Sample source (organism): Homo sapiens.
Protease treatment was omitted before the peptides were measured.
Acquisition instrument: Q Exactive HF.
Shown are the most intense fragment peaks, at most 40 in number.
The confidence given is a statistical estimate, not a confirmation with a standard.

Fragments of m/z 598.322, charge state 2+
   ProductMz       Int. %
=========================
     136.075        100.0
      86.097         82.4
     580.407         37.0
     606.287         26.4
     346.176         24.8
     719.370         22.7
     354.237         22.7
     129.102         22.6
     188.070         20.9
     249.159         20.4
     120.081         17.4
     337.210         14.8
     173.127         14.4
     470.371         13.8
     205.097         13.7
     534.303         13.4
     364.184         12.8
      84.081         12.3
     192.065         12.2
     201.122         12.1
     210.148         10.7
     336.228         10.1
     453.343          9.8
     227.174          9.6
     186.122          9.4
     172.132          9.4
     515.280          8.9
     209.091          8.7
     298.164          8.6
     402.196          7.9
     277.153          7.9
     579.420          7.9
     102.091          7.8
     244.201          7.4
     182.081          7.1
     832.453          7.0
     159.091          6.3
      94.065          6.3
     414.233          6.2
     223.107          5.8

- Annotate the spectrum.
  205.097 y1, 606.287 y5, 719.370 y6, 832.453 y7, 201.122 b2, 364.184 b3, 346.176 b3-H2O, 173.127 a2, 186.122 internal GK, 227.174 internal II, 249.159 internal YI-CO, 277.153 internal YI, 402.196 internal GKDT, 414.233 internal IGKD, 84.081 immonium K-NH3, 86.097 immonium L/I, 136.075 immonium Y, 159.091 immonium W

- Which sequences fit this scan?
  LSYIIGKDTW (85%); or ISYIIGKDTW (10%)
I/L variants: identical fragment masses.

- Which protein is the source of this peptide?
  Complement C3 (C3, P01024), residues 1618 to 1627 (shared; other genes: 1).

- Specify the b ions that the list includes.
  b2 and b3.

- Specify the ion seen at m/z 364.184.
  The ion at m/z 364.184 is b3, corresponding to the first 3 residues (LSY), charge 1+.